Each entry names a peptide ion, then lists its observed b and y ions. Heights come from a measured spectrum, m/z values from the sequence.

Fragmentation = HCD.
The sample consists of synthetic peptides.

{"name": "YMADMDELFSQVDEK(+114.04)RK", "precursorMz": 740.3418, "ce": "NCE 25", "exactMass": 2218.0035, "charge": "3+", "m_z": [147.113,295.111,366.148,481.175,552.294,625.828,674.394,682.370,746.891,789.421,804.405,869.925,927.439,962.957,1028.477,1103.580,1250.649], "I": [2,16,2,2,1,2,3,5,5,3,10,14,27,100,19,3,2], "annotation": ["y1","b2","b3","b4","y8^2","y9^2","y4","y10^2","y11^2","y5","y12^2","y13^2","y14^2","y15^2","y16^2","y8","y9"]}

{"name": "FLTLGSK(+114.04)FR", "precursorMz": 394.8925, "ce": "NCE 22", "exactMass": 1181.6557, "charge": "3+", "m_z": [175.119,261.160,282.666,322.187,326.182,354.693,362.207,411.235,461.759,518.301,532.313,564.325,651.357,708.379,821.463,922.510], "I": [6,33,3,20,12,18,7,24,64,19,1,10,16,100,10,2], "annotation": ["y1","b2","y3^2","y2","y4^2","y5^2","b3","y6^2","y7^2","y8^2","b5","y3","y4","y5","y6","y7"]}

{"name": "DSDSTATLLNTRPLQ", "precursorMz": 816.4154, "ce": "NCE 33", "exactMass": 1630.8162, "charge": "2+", "m_z": [147.076,203.066,260.160,318.093,357.213,405.125,506.173,513.314,577.210,614.362,678.258,728.405,791.342,841.489,954.573,1055.621,1126.658,1227.706,1275.618,1314.738], "I": [49,33,10,28,35,15,5,23,6,36,6,82,5,100,47,60,36,10,7,4], "annotation": ["y1","b2","y2","b3","y3","b4","b5","y4","b6","y5","b7","y6","b8","y7","y8","y9","y10","y11","b12","y12"]}